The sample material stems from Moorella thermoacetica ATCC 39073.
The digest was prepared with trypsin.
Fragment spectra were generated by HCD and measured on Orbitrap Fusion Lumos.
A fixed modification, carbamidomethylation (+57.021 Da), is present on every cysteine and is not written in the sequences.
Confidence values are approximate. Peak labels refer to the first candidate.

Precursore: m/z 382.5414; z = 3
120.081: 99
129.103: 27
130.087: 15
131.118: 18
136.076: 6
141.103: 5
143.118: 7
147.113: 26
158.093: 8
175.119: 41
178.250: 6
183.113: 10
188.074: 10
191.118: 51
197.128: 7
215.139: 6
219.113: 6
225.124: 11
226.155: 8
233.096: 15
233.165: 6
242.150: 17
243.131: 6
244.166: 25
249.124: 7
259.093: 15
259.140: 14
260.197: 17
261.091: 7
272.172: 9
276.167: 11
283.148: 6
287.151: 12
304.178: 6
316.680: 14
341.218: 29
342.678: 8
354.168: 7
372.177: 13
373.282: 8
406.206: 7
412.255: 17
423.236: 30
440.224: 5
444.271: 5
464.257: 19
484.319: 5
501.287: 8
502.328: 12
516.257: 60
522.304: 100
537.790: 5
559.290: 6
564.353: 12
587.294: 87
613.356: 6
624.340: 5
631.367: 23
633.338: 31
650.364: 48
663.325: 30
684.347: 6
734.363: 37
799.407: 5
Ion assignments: 147.113 -> y1, 244.166 -> y2, 341.218 -> y3, 412.255 -> y4, 624.340 -> y6, 464.257 -> y8++, 537.790 -> y9++, 219.113 -> b2, 734.363 -> b6, 129.103 -> y1-H2O, 130.087 -> y1-NH3, 226.155 -> y2-H2O, 191.118 -> a2, 440.224 -> internal RPDA, 516.257 -> internal FRPD, 120.081 -> Imm-F
Proposed sequence: AFFRPDAPPK
Reliability: high
Mods: none | Mass error: -0.5 ppm | Explained intensity: 36% | Bonds covered: 7 of 9 | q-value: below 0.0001 | Neutral mass: 1144.602 Da